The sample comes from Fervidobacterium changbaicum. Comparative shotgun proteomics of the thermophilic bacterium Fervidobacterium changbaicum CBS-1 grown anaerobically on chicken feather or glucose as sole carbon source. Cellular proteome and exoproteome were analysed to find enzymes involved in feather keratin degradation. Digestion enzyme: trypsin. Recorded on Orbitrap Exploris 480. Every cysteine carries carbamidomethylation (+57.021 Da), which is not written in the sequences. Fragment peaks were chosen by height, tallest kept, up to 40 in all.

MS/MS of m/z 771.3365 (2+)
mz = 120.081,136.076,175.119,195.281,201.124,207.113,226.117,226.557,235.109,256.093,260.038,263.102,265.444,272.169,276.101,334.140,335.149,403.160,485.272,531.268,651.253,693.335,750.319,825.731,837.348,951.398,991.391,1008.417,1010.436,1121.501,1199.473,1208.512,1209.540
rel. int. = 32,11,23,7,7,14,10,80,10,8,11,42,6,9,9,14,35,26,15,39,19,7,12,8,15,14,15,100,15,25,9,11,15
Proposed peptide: FDASIGNSVNSDCR (confidence 0.99)
Mods: only the fixed ones
Bond coverage: 10 of 13
Source protein: S9 family peptidase (CBS1_05300, A0ABX5QRZ7)
Order not fixed by the main ion series: F1-D2, N10-D12
Identified fragments: y1 (175.119) | y2 (335.149) | y5 (651.253) | y6 (750.319) | y7 (837.348) | y8 (951.398) | y9 (1008.417) | y10 (1121.501) | b2 (263.102) | b3 (334.140) | y9-17 (991.391) | b4-18 (403.160) | a2 (235.109) | internal SI (201.124) | Imm-F (120.081)